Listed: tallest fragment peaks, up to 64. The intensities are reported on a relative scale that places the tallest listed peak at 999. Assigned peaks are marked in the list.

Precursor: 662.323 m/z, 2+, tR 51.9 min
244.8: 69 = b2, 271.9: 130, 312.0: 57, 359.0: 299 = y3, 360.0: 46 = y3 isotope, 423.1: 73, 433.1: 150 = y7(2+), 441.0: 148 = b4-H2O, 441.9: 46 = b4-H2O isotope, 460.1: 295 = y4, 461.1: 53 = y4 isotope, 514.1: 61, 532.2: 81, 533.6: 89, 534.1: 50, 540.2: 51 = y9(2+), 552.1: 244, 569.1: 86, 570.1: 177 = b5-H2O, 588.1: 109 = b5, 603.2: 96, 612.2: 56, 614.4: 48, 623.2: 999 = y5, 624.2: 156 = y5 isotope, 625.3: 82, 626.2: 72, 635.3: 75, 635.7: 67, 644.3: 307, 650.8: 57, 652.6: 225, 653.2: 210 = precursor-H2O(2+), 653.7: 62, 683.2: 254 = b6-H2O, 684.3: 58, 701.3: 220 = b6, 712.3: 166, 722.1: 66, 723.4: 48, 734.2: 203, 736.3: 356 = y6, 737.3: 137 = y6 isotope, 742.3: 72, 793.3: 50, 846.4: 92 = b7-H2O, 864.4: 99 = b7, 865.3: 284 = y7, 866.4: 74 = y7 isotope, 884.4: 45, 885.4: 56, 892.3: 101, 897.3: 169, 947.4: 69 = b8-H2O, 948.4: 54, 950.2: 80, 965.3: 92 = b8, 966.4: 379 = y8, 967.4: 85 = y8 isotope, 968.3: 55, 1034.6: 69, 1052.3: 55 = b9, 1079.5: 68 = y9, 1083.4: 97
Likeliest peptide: EDITEIYTSPR 99%
Calculated mass: 1322.6354 Da | Explained intensity: 60% | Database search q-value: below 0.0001

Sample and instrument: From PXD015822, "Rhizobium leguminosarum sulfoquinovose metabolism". Sample organism: Rhizobium cf. leguminosarum. The study examines how Rhizobium leguminosarum metabolises sulfoquinovose by comparing whole-cell proteomes of cultures grown with and without sulfoquinovose. Five biological replicates per growth condition were analysed by label-free quantification. Conditions of this sample: material: whole cell lysate; treatment: sulfoquinovose. The proteins were cleaved with trypsin. Mass spectrometer: LTQ Orbitrap Elite. Fragmentation method: CID. Fragments were measured at unit resolution, so match them within 0.5 m/z.